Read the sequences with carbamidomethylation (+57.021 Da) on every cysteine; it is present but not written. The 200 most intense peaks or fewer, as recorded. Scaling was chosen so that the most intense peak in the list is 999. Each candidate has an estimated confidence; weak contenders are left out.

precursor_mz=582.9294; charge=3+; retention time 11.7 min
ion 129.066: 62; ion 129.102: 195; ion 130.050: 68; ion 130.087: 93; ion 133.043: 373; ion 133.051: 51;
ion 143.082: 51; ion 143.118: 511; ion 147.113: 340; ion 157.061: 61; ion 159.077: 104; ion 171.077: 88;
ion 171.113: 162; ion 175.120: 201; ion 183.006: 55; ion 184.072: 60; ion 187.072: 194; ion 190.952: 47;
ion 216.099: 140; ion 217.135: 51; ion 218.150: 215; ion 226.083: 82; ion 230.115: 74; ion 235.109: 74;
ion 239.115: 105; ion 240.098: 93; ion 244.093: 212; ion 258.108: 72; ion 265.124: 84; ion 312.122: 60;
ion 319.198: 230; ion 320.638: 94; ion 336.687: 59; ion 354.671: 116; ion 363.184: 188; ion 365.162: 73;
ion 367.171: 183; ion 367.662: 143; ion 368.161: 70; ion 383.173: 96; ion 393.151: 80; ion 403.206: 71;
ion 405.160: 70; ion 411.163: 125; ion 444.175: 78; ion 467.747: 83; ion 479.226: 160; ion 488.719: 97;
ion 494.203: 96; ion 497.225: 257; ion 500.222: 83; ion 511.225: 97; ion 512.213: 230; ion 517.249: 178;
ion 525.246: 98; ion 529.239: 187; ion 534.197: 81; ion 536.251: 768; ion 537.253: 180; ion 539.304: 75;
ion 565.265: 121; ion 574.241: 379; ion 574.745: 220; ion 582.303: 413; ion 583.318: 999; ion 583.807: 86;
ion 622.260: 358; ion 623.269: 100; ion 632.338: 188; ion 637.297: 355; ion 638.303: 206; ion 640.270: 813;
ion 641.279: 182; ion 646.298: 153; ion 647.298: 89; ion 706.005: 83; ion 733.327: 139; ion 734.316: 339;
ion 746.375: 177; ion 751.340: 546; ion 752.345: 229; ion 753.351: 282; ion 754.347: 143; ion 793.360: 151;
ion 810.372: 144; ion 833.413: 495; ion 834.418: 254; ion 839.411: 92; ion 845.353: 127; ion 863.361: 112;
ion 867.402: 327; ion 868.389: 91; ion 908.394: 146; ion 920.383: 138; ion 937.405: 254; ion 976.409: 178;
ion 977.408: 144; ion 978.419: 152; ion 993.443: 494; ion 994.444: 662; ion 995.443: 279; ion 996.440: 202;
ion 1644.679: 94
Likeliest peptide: DGTHTQLGGENTGCTAK (prob. 99%)
Formula: C68H111N23O29S
Theoretical neutral mass: 1745.7639 Da
Intensity explained: 53%
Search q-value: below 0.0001
Residues whose order the peaks leave open: D1-H4
Interpreted peaks: 129.102: y_1-H2O, 130.087: y_1-NH3, 133.043: imm(C(cam)), 143.118: int LG-CO, 147.113: y_1, 159.077: int GT, 171.113: int LG, 187.072: int GE, 216.099: int NT, 218.150: y_2, 226.083: int EN-H2O, 230.115: int TQ, 239.115: int TH, 244.093: int EN, 312.122: b_6-NH3++, 319.198: y_3, 320.638: b_6++, 367.171: y_7-H2O++, 367.662: y_7-NH3++, 368.161: y_7-NH3++ isotope, 393.151: b_4-H2O, 411.163: b_4, 479.226: y_4, 494.203: b_5-H2O, 512.213: b_5, 536.251: y_5, 537.253: y_5 isotope, 622.260: b_6-H2O, 623.269: b_6-H2O isotope, 637.297: y_6, 638.303: y_6 isotope, 640.270: b_6, 641.279: b_6 isotope, 733.327: y_7-H2O, 734.316: y_7-NH3, 751.340: y_7, 752.345: y_7 isotope, 753.351: b_7, 810.372: b_8, 863.361: y_8-NH3, 867.402: b_9, 920.383: y_9-NH3, 937.405: y_9, 976.409: y_10-H2O, 977.408: y_10-H2O isotope, 978.419: b_10-H2O

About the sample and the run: enzyme=trypsin. For these spectra the fragmentation method was HCD.